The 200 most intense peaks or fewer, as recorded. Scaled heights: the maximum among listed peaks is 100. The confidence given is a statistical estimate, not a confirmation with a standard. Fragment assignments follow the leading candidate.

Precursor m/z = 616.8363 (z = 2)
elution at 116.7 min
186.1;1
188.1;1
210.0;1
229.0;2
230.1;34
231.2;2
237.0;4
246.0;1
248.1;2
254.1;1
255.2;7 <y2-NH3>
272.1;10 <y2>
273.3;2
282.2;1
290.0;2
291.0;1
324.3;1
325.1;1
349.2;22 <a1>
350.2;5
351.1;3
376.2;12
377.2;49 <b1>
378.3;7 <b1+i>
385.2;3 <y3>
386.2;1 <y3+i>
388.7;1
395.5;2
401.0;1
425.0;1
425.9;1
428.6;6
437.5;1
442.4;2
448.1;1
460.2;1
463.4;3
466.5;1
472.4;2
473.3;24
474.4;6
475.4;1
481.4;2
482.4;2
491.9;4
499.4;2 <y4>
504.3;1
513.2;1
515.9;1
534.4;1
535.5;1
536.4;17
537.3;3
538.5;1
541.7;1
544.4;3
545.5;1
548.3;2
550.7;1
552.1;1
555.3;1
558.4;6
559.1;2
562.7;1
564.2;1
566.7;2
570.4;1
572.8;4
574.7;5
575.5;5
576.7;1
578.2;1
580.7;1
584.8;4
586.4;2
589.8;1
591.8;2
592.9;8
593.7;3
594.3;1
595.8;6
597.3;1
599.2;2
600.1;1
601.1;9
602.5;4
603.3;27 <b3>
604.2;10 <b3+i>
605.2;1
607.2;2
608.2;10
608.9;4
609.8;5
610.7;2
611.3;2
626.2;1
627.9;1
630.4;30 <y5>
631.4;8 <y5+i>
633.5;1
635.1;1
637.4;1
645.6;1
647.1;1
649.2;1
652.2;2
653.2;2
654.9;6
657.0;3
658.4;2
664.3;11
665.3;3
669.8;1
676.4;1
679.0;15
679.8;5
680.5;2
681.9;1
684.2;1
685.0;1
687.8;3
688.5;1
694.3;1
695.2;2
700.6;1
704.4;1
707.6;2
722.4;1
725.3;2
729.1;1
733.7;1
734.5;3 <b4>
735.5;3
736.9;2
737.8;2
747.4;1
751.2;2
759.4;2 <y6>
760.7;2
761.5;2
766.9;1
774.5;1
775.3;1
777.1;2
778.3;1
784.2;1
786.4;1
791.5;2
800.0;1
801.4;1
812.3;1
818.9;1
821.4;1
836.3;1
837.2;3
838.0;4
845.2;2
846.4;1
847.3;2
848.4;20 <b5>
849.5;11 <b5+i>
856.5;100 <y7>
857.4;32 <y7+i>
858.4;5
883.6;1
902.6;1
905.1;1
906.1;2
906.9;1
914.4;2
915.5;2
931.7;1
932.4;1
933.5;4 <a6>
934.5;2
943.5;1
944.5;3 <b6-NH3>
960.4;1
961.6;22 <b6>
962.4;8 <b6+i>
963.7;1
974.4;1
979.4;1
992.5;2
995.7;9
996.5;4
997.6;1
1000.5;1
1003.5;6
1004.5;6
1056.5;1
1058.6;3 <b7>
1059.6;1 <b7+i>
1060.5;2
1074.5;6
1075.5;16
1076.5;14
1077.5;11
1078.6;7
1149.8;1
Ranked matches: {"[TMT6plex]-FPEMNIPR": "confident, 99%"}
Modifications: a TMT 6/10/11-plex tag on the N-terminus; Precursor mass error: -0.5 ppm; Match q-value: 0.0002; Neutral mass: 1231.658 Da; Residues whose order the peaks leave open: none

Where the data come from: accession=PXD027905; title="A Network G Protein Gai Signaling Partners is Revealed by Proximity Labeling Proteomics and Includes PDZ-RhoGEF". Sample: Homo sapiens. Protease used: trypsin. Setup: Orbitrap Fusion, CID. Low-resolution MS/MS; allow 0.5 m/z on fragment masses.